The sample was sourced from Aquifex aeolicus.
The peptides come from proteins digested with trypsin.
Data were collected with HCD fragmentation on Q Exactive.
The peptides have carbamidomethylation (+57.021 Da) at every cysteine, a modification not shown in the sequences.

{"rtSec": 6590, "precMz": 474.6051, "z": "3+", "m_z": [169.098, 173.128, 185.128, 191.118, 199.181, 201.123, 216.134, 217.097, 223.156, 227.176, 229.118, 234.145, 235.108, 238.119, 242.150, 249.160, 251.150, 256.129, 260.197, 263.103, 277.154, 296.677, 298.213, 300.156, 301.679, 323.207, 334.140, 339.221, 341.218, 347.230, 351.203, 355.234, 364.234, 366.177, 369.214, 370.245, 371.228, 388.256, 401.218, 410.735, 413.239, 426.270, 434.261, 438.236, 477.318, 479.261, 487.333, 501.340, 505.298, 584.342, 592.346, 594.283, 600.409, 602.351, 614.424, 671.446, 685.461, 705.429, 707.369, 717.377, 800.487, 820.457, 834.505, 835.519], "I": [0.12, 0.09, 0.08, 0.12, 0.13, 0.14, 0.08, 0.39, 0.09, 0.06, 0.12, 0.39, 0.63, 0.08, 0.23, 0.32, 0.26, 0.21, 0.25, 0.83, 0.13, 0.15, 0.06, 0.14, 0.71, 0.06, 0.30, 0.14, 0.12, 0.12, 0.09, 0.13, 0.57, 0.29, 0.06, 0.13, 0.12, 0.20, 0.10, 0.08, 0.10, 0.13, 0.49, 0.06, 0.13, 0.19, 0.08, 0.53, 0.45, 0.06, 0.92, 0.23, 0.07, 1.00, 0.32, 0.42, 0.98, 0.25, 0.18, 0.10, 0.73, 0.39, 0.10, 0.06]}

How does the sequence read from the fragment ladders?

In neutral form, the 3+ precursor at m/z 474.6051 has a mass of 1420.793 Da.

y-ion ladder, read starting at the C-terminus, from H2O plus a proton (19.018):
y2 234.145: +215.127 = a gap (could be K + S, in either order)
y3 347.230: +113.085 = L/I
y4 434.261: +87.031 = S
y5 505.298: +71.037 = A
y6 602.351: +97.053 = P
y7 717.377: +115.026 = D
What is left from the last y ion to MH+: 704.42 = an unassigned stretch

b-ion series, N-terminus onward, starting at 1.007 (a proton):
b2 227.176: +226.169 = perhaps L/I + L/I
b3 364.234: +137.058 = H
b4 477.318: +113.084 = L/I
b5 592.346: +115.028 = D
b6 705.429: +113.083 = L/I
b7 820.457: +115.028 = D

Partial sequence: {226.169}HLDLDPASL{215.127}. L stands for leucine or isoleucine, which have the same mass.

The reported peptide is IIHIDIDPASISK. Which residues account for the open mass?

226.169 Da is II, whose residues add up to 226.168.
215.127 Da is SK, whose residues add up to 215.127.
Total: 1420.793 Da calculated, 1420.793 Da from the precursor.

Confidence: almost certain, 99%
Interpreted peaks: 234.145 [y2 +SK], 347.230 [y3 +I], 434.261 [y4 +S], 505.298 [y5 +A], 602.351 [y6 +P], 301.679 [y6 2+], 717.377 [y7 +D], 227.176 [b2 +II], 364.234 [b3 +H], 477.318 [b4 +I], 592.346 [b5 +D], 296.677 [b5 2+], 705.429 [b6 +I], 820.457 [b7 +D], 410.735 [b7 2+], 216.134 [y2-H2O], 584.342 [y6-H2O], 199.181 [a2], 238.119 [PAS-H2O internal], 256.129 [PAS internal], 366.177 [HID internal], 369.214 [PASI internal], 479.261 [IHID internal]